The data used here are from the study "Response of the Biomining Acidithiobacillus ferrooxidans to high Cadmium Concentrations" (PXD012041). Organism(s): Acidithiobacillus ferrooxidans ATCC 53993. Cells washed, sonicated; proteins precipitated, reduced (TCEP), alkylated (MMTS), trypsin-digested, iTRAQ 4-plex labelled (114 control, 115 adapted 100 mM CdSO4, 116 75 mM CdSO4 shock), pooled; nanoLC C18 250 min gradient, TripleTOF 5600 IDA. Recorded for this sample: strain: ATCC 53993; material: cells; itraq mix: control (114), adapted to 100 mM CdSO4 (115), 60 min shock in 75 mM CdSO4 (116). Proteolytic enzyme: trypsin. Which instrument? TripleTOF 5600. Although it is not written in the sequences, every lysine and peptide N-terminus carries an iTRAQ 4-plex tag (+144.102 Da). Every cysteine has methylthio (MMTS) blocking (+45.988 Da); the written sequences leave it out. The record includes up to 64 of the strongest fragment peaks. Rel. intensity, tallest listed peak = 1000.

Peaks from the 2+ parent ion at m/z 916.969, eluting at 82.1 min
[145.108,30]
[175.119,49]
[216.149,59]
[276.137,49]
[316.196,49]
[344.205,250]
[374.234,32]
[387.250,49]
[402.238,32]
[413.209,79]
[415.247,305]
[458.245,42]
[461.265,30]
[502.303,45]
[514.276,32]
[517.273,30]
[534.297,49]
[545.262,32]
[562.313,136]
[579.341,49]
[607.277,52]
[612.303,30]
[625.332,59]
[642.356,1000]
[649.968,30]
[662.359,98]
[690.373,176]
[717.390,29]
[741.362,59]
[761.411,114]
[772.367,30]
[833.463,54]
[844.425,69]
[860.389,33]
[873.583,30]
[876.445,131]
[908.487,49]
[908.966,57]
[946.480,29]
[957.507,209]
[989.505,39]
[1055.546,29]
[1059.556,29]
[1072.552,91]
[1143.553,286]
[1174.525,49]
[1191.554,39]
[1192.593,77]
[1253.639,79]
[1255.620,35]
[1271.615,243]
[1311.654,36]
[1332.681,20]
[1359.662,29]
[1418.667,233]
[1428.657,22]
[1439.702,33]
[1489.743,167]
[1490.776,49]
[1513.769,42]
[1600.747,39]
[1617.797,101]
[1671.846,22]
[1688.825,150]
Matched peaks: 175.119 y(1), 642.356 y(6), 844.425 y(8), 957.507 y(9), 1072.552 y(10), 1143.553 y(11), 1271.615 y(12), 1418.667 y(13), 1489.743 y(14), 1617.797 y(15), 216.149 b(1), 344.205 b(2), 415.247 b(3), 562.313 b(4), 690.373 b(5), 761.411 b(6), 876.445 b(7), 989.505 b(8), 1191.554 b(10), 1359.662 b(12), 625.332 y(6)-NH3, 1253.639 y(12)-H2O, 1600.747 y(15)-NH3, 387.250 a(3), 276.137 internal FQ, 413.209 internal ISDP
Top candidate: AQAFQADISDPAAVER
How sure: high, 99%
Lower-ranked matches: n/a
Modified residues: only the fixed ones
Elemental formula: C76[13C]3H125N22[15N]O27
Calculated mass: 1831.9186 Da
Share of listed intensity explained: 71%
Bonds covered: 11 of 15
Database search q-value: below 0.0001
From protein: SDR family NAD(P)-dependent oxidoreductase (DN052_00175, A0A2W1K4D3)
Residues: 60-75
Species: Acidithiobacillus ferrooxidans
Observed mass: 1831.923 Da
Residues whose order the peaks leave open: S9-D10, P11-A12, A13-E15